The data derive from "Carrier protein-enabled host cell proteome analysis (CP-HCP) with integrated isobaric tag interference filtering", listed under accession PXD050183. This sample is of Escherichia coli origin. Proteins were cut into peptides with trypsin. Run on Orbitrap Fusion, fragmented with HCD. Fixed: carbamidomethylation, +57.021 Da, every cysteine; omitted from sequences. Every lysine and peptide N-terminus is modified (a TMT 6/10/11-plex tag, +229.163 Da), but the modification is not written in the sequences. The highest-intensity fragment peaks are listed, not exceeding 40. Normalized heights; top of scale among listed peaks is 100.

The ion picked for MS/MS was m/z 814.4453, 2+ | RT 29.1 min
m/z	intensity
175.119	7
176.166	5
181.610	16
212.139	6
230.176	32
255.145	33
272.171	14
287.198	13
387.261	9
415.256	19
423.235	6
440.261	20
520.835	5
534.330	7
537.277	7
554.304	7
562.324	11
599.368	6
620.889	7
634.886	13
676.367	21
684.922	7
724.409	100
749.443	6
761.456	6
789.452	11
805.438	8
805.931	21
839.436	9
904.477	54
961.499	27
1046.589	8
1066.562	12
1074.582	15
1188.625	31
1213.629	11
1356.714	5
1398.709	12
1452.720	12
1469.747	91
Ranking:
* GQFNLDGINPAPR [99%]
Molecular formula: C69[13C]4H115N20[15N]O21
Theoretical neutral mass: 1626.8681 Da
Intensity explained: 67%
Bond coverage: 10 of 12
Source protein: Chaperone protein DnaK (dnaK, P0A6Z0)
Location: 455-467
Protein's organism: Escherichia coli
Fragment matches:
mz,ion
175.119,y1
272.171,y2
440.261,y4
554.304,y5
724.409,y7
839.436,y8
1066.562,y10
1213.629,y11
415.256,b2
562.324,b3
676.367,b4
789.452,b5
904.477,b6
961.499,b7
1074.582,b8
1188.625,b9
1356.714,b11
255.145,y2-NH3
423.235,y4-NH3
537.277,y5-NH3
387.261,a2
534.330,a3
761.456,a5
1046.589,a8
805.438,precursor-H2O++
805.931,precursor-NH3++